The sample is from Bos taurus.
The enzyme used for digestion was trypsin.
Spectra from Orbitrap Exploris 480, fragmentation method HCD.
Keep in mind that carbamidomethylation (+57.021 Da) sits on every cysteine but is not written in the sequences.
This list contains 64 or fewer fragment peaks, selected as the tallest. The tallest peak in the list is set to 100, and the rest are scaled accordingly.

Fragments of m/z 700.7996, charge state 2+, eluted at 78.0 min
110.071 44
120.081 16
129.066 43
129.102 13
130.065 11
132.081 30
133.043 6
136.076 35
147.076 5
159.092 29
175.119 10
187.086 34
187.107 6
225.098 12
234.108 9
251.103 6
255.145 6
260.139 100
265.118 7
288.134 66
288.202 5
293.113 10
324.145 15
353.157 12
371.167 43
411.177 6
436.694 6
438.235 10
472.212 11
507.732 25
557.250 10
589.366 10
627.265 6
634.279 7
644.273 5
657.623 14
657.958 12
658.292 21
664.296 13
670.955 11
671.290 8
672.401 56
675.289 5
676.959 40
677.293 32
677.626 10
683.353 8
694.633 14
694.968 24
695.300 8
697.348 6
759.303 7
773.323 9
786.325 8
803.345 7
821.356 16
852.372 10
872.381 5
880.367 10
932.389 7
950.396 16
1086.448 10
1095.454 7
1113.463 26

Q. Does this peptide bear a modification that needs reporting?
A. None to report.

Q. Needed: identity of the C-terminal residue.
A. Q = glutamine.

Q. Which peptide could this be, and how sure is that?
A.
  TWYEYTWHSQ: firm

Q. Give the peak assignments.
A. a2 = 260.139; b2 = 288.134; imm(H) = 110.071; y1-18 = 129.066; y3 = 371.167; imm(Y) = 136.076; imm(W) = 159.092; y8 = 1113.463; y5 = 658.292; y6 = 821.356; y7 = 950.396; internal WH = 324.145; internal HS = 225.098; y3-18 = 353.157; internal YE = 293.113; y4 = 557.250; y2 = 234.108; y7-18 = 932.389; internal YT = 265.118; y8-18 = 1095.454; y6-18 = 803.345; y6^2 = 411.177; y1 = 147.076

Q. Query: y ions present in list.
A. y1, y2, y3, y4, y5, y6, y7 and y8.

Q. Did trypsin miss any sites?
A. Missed cleavages: none.